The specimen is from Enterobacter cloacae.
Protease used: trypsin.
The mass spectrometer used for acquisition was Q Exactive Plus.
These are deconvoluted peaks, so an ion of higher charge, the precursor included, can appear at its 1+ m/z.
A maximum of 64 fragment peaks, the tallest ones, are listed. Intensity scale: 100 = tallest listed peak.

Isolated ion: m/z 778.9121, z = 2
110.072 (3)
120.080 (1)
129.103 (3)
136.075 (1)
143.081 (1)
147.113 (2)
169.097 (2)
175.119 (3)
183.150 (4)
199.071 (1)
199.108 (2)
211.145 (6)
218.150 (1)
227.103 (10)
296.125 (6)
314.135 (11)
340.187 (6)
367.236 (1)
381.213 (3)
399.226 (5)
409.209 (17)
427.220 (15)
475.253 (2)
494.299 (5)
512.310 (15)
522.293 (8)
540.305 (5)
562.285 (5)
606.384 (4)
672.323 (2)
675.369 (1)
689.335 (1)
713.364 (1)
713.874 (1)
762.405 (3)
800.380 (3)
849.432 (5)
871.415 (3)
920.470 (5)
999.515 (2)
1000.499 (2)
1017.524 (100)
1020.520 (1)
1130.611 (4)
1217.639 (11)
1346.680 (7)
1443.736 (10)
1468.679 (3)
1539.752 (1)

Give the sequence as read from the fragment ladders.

Precursor m/z 778.9121 at 2+ works out to 1555.810 Da neutral mass.

y ions: C-terminus first, starting mass water plus a proton (19.018):
y1 147.113: +128.095 = K
y2 218.150: +71.037 = A
y4 475.253: +257.103 = maybe A + W, or C(+57.02) + P, or E + Q; order not shown
y5 562.285: +87.032 = S
y6 675.369: +113.084 = L/I
y7 762.405: +87.036 = S
y8 849.432: +87.027 = S
y9 920.470: +71.038 = A
y10 1017.524: +97.054 = P
y11 1130.611: +113.087 = L/I
y12 1217.639: +87.028 = S
y13 1346.680: +129.041 = E
y14 1443.736: +97.056 = P
From the final y ion to the whole peptide (MH+): 113.08 = L/I

Take a proton (1.007) as the start and read the b series from the N-terminus:
b2 211.145: +210.138 = maybe L/I + P; order not shown
b3 340.187: +129.042 = E
b4 427.220: +87.033 = S
b5 540.305: +113.085 = L/I

Combined: LPESLPASSLS<257.103>AK. These steps give only the mass of each gap. L stands for leucine or isoleucine, which have the same mass.

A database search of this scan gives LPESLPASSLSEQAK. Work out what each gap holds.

EQ accounts for the 257.103 gap (calc. 257.101).
Its calculated mass is 1555.809 Da, and the precursor gives 1555.810.

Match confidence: very strong
Marked peaks: y1-H2O (129.103) | y1 (147.113) | PA internal (169.097) | a2 (183.150) | PE-CO internal (199.108) | b2 (211.145) | y2 (218.150) | PE internal (227.103) | PES-H2O internal (296.125) | PES internal (314.135) | b3 (340.187) | a4 (399.226) | b4-H2O (409.209) | b4 (427.220) | y4 (475.253) | a5 (512.310) | b5-H2O (522.293) | b5 (540.305) | y5 (562.285) | y6 (675.369) | y14-H2O(2+) (713.364) | y7 (762.405) | y8 (849.432) | y9 (920.470) | y10-H2O (999.515) | y10-NH3 (1000.499) | y10 (1017.524) | y11 (1130.611) | y12 (1217.639) | y13 (1346.680) | y14 (1443.736)